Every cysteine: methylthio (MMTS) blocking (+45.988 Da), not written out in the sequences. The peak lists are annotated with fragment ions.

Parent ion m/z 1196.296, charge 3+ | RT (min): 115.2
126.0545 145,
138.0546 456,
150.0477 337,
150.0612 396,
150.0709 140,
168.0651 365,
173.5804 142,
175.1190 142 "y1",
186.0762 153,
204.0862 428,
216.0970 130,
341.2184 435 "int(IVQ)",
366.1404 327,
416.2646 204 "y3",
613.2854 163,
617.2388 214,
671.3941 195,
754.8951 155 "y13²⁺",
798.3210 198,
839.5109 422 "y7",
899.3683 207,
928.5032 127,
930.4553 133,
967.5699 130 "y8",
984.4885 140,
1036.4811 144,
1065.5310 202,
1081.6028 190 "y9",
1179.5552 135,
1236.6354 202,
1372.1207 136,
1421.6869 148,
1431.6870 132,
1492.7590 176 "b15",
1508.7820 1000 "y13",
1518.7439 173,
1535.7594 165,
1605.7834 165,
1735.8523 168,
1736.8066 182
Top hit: MSQYASLLAAQGSIAAALAFLPDNTNQPNIVQLR
ID confidence: uncertain
Neutral mass: 3585.866 Da

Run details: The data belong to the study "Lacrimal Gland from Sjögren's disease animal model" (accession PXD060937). The specimen is from Mus musculus. Sample conditions: material: lacrimal gland; strain: BALB/c; health: healthy control; time: 38 weeks of age; extract: urea lysate, S-Trap tryptic digest. Cleavage enzyme: trypsin. Note that the data were acquired on Orbitrap Fusion ETD with HCD fragmentation.